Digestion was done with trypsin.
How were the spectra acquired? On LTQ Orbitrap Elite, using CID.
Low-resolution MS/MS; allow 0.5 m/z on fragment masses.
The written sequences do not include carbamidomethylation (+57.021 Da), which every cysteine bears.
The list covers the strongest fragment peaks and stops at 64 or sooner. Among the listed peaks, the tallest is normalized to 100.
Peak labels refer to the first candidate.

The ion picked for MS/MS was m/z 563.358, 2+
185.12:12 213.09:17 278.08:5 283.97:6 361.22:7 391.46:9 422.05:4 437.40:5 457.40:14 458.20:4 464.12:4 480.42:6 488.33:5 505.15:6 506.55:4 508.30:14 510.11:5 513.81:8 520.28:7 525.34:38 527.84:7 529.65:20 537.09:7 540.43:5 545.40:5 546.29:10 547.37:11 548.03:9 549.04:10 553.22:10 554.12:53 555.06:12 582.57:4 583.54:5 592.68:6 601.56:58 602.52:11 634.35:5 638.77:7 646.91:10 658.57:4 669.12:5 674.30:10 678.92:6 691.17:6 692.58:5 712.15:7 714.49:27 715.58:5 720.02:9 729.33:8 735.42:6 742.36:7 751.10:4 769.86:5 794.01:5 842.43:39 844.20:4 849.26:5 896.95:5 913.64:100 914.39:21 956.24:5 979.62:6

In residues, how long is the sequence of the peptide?
It has 10 residues.

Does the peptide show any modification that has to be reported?
No, nothing to report.

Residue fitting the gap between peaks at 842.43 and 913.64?
Spacing 71.21 -> alanine (A), residue mass 71.04.

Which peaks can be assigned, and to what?
a2 185.12
b2 213.09
y2 278.08
y3 391.46
y8++ 457.40
b5-NH3 508.30
b5 525.34
precursor-H2O++ 554.12
y5 601.56
y5 iso1 602.52
y6 714.49
y6 iso1 715.58
b7 735.42
y7 842.43
y8 913.64
b9 979.62

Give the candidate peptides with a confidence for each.
VLAQIPILMK
Estimated confidence: 99%

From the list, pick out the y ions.
y2, y3, y5, y6, y7 and y8.

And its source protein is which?
Vitellogenin 3, phosvitinless (vtg3, A0A8C7M1J7), residues 292 to 301 (shared; other genes: 2).

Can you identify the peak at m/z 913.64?
m/z 913.64 is labelled y8, which refers to the last 8 residues (AQIPILMK), charge 1+.